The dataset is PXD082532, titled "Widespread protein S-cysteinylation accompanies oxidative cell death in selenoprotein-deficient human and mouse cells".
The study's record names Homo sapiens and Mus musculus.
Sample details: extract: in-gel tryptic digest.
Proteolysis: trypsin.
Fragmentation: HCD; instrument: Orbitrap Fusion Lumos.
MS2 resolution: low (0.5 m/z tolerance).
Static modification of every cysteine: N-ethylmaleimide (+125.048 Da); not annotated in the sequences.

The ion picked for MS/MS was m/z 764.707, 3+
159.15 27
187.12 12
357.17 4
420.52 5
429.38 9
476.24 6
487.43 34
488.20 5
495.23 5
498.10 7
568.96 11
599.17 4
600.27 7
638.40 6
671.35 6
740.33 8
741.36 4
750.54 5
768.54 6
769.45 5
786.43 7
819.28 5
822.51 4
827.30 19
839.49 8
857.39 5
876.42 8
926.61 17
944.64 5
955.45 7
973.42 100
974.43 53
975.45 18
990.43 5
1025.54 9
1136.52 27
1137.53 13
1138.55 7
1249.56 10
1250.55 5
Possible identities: {"SVNSLDGLASVLYPGCDTLDK": 0.80, "SINSVDGLASVLYPGCDTLDK": 0.20}
Neutral mass: 2291.099 Da
Annotation, assuming the first: [(476.24, "y4"), (819.28, "y6"), (876.42, "y7"), (973.42, "y8"), (487.43, "y8++"), (1136.52, "y9"), (568.96, "y9++"), (1249.56, "y10"), (187.12, "b2"), (786.43, "b8"), (857.39, "b9"), (429.38, "b9++"), (357.17, "y3-H2O"), (955.45, "y8-H2O"), (768.54, "b8-H2O"), (1025.54, "b11-H2O"), (159.15, "a2"), (974.43, "y8 iso1"), (1137.53, "y9 iso1"), (1250.55, "y10 iso1")]